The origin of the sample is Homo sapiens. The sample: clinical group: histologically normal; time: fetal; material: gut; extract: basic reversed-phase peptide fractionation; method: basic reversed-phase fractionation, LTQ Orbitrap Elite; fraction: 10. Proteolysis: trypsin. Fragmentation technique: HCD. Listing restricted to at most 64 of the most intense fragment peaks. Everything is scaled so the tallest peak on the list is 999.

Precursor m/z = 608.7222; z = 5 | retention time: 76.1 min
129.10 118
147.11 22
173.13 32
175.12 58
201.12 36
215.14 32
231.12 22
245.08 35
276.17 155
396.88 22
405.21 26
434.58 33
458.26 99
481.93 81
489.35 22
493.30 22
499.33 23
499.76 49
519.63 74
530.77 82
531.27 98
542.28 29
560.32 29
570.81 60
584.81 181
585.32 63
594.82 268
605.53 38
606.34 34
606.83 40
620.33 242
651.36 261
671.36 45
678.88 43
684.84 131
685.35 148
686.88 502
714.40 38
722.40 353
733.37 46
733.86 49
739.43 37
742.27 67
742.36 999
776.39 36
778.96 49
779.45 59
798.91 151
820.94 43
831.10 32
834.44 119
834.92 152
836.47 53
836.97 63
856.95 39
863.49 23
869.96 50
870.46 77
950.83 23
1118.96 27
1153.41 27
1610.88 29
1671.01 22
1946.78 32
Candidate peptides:
* DRVQVERDGLAEDLAALKQRLEEETR: high, 99%
Modified residues: none
Molecular formula: C126H215N41O46
Precursor error: +0.0 ppm
Explained intensity: 66%
Bonds covered: 13 of 25
From protein: Peripherin (PRPH, P41219)
Protein positions: 163-188
Taxon: Homo sapiens
Observed mass: 3038.575 Da
Order taken from the database: D1-D8, G9-L10, Q19-E23
Identified fragments: 742.36 b13^2, 686.88 y11^2, 722.40 y12^2, 594.82 y9^2, 651.36 y10^2, 620.33 b11^2, 584.81 b10^2, 276.17 y2, 685.35 b12^2 iso1, 684.84 b12^2, 458.26 y11^3, 531.27 y8^2 iso1, 530.77 y8^2, 481.93 y12^3, 519.63 y13^3, 175.12 y1, 499.76 b8^2, 245.08 int ED, 434.58 y10^3, 405.21 y3, 396.88 y9^3